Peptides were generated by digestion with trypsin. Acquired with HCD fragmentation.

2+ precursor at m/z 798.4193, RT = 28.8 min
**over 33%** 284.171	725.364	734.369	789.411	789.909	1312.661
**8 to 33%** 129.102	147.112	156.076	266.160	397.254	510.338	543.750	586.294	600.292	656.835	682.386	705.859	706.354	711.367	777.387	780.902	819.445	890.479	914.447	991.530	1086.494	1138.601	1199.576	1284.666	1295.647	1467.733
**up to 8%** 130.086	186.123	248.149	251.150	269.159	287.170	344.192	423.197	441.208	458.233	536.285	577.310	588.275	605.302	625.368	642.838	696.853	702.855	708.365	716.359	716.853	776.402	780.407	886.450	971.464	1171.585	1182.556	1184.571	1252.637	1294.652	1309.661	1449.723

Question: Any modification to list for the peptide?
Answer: No, none.

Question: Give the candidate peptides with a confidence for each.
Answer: KGTGNFTAHGDIIHK (99%)

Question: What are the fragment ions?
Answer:
129.102 y1-H2O
130.086 y1-NH3
147.112 y1
186.123 b2
251.150 internal IH
266.160 y2-H2O
269.159 b3-H2O
284.171 y2
287.170 b3
344.192 b4
397.254 y3
423.197 internal HGDI
441.208 b5-NH3
458.233 b5
510.338 y4
543.750 b11 2+
577.310 a6
588.275 b6-NH3
600.292 b12 2+
605.302 b6
625.368 y5
656.835 b13 2+
682.386 y6
696.853 y13-H2O 2+
705.859 y13 2+
706.354 b7
716.359 b14-H2O 2+
716.853 b14-NH3 2+
725.364 b14 2+
734.369 y14 2+
777.387 b8
789.411 p-H2O 2+
789.909 p-NH3 2+
819.445 y7
886.450 a9
890.479 y8
914.447 b9
971.464 b10
991.530 y9
1086.494 b11
1138.601 y10
1171.585 a12
1182.556 b12-NH3
1199.576 b12
1252.637 y11
1284.666 a13
1294.652 b13-H2O
1309.661 y12
1312.661 b13
1449.723 b14
1467.733 y14

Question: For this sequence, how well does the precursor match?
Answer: We calculate m/z 798.4181, so the error is +1.5 ppm.

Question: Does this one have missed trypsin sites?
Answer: No cut occurred after K1, so the count is 1.

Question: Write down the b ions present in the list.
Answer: b2, b3, b4, b5, b6, b7, b8, b9, b10, b11, b12, b13 and b14.